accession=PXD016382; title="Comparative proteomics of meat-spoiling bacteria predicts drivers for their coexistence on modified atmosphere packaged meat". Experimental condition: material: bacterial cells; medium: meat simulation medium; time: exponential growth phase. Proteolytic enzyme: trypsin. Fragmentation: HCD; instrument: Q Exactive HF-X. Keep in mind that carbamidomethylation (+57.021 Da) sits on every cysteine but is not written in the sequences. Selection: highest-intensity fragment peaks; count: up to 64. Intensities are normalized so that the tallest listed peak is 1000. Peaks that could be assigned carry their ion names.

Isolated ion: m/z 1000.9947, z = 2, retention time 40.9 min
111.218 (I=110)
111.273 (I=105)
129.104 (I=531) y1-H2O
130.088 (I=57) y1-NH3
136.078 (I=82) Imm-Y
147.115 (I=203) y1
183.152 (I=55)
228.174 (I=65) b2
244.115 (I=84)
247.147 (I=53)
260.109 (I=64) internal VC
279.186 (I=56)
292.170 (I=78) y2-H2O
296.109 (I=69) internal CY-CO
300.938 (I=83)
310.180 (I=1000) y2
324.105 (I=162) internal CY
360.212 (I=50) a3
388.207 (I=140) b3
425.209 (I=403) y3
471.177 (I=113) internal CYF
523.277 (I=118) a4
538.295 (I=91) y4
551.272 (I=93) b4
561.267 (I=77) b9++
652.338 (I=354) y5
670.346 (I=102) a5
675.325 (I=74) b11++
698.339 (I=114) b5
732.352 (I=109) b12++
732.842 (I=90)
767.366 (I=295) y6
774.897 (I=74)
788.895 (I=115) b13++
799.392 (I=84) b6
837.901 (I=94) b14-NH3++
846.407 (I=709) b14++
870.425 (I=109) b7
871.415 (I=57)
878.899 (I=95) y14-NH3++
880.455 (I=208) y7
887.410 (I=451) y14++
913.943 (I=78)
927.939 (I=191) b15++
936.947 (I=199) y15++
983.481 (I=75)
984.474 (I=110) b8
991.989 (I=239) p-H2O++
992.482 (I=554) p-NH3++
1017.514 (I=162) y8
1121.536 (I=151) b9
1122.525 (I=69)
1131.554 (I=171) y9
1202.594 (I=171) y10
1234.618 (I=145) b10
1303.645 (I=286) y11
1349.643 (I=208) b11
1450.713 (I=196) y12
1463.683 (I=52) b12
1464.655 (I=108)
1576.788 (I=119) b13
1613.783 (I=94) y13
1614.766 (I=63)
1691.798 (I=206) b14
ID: KVCYFTANHIDNIDYK
Assignment confidence: firm
Mass error: +14.3 ppm; Cleavages seen: 15 of 15; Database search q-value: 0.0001; Protein match: Small ribosomal subunit protein bS18 (rpsR, A0AAW9K6A3); Organism: Carnobacterium maltaromaticum